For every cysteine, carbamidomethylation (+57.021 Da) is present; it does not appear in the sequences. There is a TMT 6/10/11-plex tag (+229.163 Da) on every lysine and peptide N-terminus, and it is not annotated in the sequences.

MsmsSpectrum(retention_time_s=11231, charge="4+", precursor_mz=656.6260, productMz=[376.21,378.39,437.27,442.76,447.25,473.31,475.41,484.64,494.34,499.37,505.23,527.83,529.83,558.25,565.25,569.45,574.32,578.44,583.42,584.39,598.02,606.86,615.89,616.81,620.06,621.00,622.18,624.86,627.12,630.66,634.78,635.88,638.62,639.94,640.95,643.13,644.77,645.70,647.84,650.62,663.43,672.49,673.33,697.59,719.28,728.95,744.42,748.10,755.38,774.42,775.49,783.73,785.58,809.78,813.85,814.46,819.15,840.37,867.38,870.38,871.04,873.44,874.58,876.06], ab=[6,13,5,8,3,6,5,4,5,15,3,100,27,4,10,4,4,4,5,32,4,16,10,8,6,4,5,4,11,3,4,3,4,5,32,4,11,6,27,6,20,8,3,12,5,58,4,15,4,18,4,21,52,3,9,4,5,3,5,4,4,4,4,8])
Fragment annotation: 376.21 -> y1 +K, 755.38 -> y4 +NQH, 378.39 -> y4^2+, 442.76 -> y5^2+ +E, 527.83 -> y7^2+ +GI, 640.95 -> y9^2+ +LL, 697.59 -> y10^2+ +L, 748.10 -> y11^2+ +T, 783.73 -> y12^2+ +A, 876.06 -> y14^2+ +NA, 558.25 -> b3 +TNI, 774.42 -> b5 +SE, 873.44 -> b6 +V, 615.89 -> b10^2+, 728.95 -> b12^2+ +LL, 785.58 -> b13^2+ +L, 813.85 -> b14^2+ +G, 606.86 -> b10-H2O^2+, 663.43 -> b11-H2O^2+, 499.37 -> y6^2+ or y11^3+, 584.39 -> y14^3+ or y8^2+, 775.49 -> b5 isotope
Candidate: TNISEVNAATLLLGIENQHK
Conf.: 99%
Next best: none
Theoretical neutral mass: 2622.4747 Da | Precursor error: +0.1 ppm | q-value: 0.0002 | Measured neutral mass: 2622.475 Da

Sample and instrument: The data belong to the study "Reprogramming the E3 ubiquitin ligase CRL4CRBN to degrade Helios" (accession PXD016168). Sample organism: Homo sapiens. Recorded for this sample: run type: fraction series; strain: Jurkat; material: cells; health: T-cell acute lymphoblastic leukemia cell line; time: 4 hours; tmt channels: vehicle (DMSO) x3, ALV1 1 µM, ALV2 1 µM; fraction: 4. The digestion used trypsin. The fragmentation method was CID, and the measurements were made on Orbitrap Fusion Lumos. Expect fragment mass errors of up to 0.5 m/z.